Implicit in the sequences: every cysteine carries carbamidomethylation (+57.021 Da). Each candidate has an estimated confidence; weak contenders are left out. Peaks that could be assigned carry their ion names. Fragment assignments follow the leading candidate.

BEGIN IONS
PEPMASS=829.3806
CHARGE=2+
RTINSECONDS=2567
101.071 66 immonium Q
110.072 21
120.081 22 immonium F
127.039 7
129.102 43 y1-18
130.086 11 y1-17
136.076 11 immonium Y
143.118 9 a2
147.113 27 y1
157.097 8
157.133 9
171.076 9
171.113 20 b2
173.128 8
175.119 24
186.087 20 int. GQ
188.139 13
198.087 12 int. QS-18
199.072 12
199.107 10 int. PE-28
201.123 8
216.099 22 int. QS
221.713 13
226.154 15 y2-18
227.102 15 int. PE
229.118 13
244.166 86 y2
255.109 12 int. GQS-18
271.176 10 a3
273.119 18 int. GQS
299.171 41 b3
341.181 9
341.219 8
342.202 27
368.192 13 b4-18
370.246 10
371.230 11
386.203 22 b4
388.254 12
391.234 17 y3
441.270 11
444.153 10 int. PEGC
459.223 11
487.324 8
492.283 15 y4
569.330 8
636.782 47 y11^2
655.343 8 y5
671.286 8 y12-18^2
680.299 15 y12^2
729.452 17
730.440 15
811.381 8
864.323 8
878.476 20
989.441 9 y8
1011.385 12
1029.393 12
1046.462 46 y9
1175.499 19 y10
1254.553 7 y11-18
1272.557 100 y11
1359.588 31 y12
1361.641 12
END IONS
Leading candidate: LGQSPEGCSSYTFPK
Confidence: almost certain, 99%
Mods: only the fixed ones
Theoretical neutral mass: 1656.7454 Da
Precursor error: +0.8 ppm
Matched intensity: 70%
Backbone bonds with an ion: 11 of 14
Precursor neutral mass: 1656.747 Da
Stretches of unproven order: L1-G2, C8-S10

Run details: The material is from Homo sapiens. Triton X-100/TBS protein extraction, ProteoMiner low-abundance protein enrichment, tryptic digestion, peptide fractionation; LC-MS/MS on Q Exactive HF with PRM verification. Sample conditions: material: liver tissue; method: LC-MS/MS, Q Exactive HF. MS2 fragmentation method: HCD.